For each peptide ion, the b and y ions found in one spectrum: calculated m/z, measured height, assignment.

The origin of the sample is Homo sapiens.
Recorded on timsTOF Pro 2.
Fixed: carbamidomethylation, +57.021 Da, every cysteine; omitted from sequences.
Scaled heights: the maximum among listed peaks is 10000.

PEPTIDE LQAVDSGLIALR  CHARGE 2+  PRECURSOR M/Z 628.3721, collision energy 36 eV
[242.1499 8711] b2,
[313.1870 3130] b3,
[359.2401 2944] y3,
[412.2554 675] b4,
[472.3242 3987] y4,
[585.4083 4233] y5,
[614.3144 3374] b6,
[642.4297 4602] y6,
[729.4617 3191] y7,
[844.4887 6748] y8,
[943.5571 5522] y9,
[968.5411 3804] b10,
[1014.5942 10000] y10,
[1142.6528 4968] y11

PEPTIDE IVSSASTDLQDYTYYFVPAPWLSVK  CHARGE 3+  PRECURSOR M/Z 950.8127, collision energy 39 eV
[333.2133 4512] y3,
[446.2973 10000] y4,
[545.2930 7196] b6,
[729.4294 2804] y6,
[761.3676 8902] b8,
[897.5193 6463] y8,
[996.5877 4269] y9,
[1002.5102 4145] b10,
[1117.5371 2195] b11,
[1143.6561 6341] y10

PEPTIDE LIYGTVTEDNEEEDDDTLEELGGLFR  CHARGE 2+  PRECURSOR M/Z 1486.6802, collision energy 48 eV
[492.2929 8667] y4,
[549.3143 8667] y5,
[647.3763 5166] b6,
[748.4240 9331] b7,
[791.4410 4333] y7,
[877.4666 4167] b8,
[1134.6154 10000] y10,
[1608.6912 8667] b14

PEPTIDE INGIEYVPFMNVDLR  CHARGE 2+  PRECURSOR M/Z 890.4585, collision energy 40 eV
[285.1557 10000] b3,
[398.2398 3560] b4,
[502.2984 3813] y4,
[527.2824 7119] b5,
[616.3413 2795] y5,
[690.3457 5591] b6,
[789.4141 4915] b7,
[886.4669 847] b8,
[991.5030 847] y8,
[1033.5353 4746] b9,
[1090.5714 7710] y9,
[1164.5758 5171] b10,
[1253.6348 4575] y10,
[1382.6772 4746] y11

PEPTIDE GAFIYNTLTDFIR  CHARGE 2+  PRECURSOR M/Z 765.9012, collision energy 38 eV
[276.1343 6123] b3,
[550.2984 8501] y4,
[651.3461 9502] y5,
[764.4301 7002] y6,
[865.4778 10000] y7,
[979.5208 7251] y8,
[981.5040 5376] b9,
[1142.5841 6499] y9,
[1255.6681 7749] y10

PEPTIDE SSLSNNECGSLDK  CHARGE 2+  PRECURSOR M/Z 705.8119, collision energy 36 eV
[375.2238 1515] y3,
[462.2558 7881] y4,
[519.2773 7881] y5,
[679.3079 9092] y6,
[732.3159 9092] b7,
[808.3505 8032] y7,
[922.3935 5908] y8,
[1036.4364 7578] y9,
[1123.4684 7422] y10,
[1149.4841 10000] b11,
[1236.5525 8184] y11

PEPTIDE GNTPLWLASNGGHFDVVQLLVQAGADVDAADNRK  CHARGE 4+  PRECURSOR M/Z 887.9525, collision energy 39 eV
[273.1194 10000] b3,
[483.2562 4666] b5,
[674.3580 4583] y6,
[771.8972 6333] y15(2+),
[782.4196 4167] b7,
[1074.5175 2333] y10,
[1131.5389 3584] y11,
[1330.6346 1583] y13

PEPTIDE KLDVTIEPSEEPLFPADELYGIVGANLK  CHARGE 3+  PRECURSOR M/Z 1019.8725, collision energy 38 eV
[374.2398 3933] y3,
[502.2984 9326] y5,
[556.7953 2698] b10(2+),
[601.3668 4382] y6,
[621.3167 5957] b11(2+),
[669.8430 5059] b12(2+),
[670.4134 2810] b6,
[714.4509 4495] y7,
[726.3850 2922] b13(2+),
[730.3932 9663] y14(2+),
[771.4723 6743] y8,
[799.4560 8540] b7,
[799.9193 8091] b14(2+),
[803.9274 10000] y15(2+),
[848.4456 2698] b15(2+),
[908.9958 8540] y17(2+),
[934.5356 7642] y9,
[1005.9990 6069] b18(2+),
[1047.6198 5845] y10,
[1062.5410 4944] b19(2+),
[1112.5834 4832] b10,
[1130.0808 6743] y21(2+),
[1194.6021 4944] y22(2+),
[1229.1254 3596] b22(2+),
[1241.6260 5957] b11,
[1342.6890 3372] b25(2+),
[1362.7263 6069] y13,
[1451.7628 2810] b13,
[1459.7792 4832] y14,
[1606.8475 1011] y15

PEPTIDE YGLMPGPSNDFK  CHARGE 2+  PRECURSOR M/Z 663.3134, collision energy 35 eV
[334.1761 5884] b3,
[707.3359 10000] y6,
[764.3574 7354] y7,
[861.4101 7500] y8,
[1162.5562 7207] y11

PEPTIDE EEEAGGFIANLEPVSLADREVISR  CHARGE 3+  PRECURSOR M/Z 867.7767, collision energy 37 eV
[388.1350 3740] b3,
[603.3461 6172] y5,
[671.3779 7480] y12(2+),
[720.2835 7651] b7,
[735.8992 6001] y13(2+),
[792.4412 10000] y14(2+),
[833.3676 2695] b8,
[849.4626 4609] y15(2+),
[884.9813 7305] y16(2+),
[941.5233 3914] y17(2+),
[1015.0575 8867] y18(2+),
[1043.5682 5391] y19(2+),
[1072.0790 6694] y20(2+),
[1107.5975 6782] y21(2+),
[1172.1188 2087] y22(2+),
[1260.5742 3564] b12

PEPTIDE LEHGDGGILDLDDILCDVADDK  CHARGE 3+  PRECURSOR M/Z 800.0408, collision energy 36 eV
[262.1397 8643] y2,
[377.1667 4939] y3,
[504.2433 9385] b10(2+),
[547.2722 8643] y5,
[662.2991 8022] y6,
[666.2842 5557] b7,
[675.8123 10000] b13(2+),
[732.3542 9629] b14(2+),
[779.3682 2715] b8,
[822.3298 6294] y7,
[892.4523 9629] b9,
[935.4139 5801] y8,
[1007.4792 6792] b10,
[1048.4979 3704] y9,
[1163.5249 5186] y10,
[1235.5902 6792] b12,
[1350.6172 2222] b13

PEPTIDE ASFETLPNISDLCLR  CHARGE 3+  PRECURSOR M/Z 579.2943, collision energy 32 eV
[544.2819 5635] y9(2+),
[676.3447 6338] y5,
[746.3719 10000] b7,
[876.4608 1549] y7,
[973.4989 1267] b9,
[990.5037 1409] y8

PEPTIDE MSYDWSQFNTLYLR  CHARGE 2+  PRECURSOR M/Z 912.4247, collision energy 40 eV
[451.2664 3235] y3,
[497.1701 1617] b4,
[564.3504 6177] y4,
[683.2494 6030] b5,
[770.2814 8970] b6,
[779.4410 8677] y6,
[926.5094 3381] y7,
[1054.5680 10000] y8,
[1141.6000 5000] y9,
[1442.7063 10000] y11

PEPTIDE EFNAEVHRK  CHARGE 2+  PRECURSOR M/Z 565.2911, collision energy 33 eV
[277.1183 2761] b2,
[303.2139 1326] y2,
[391.1612 1547] b3,
[440.2728 6270] y3,
[462.1983 2983] b4,
[539.3412 2708] y4,
[591.2409 1796] b5,
[668.3839 5112] y5,
[690.3093 1464] b6,
[739.4210 4336] y6,
[827.3682 1409] b7,
[853.4639 10000] y7,
[983.4694 1215] b8,
[1000.5323 304] y8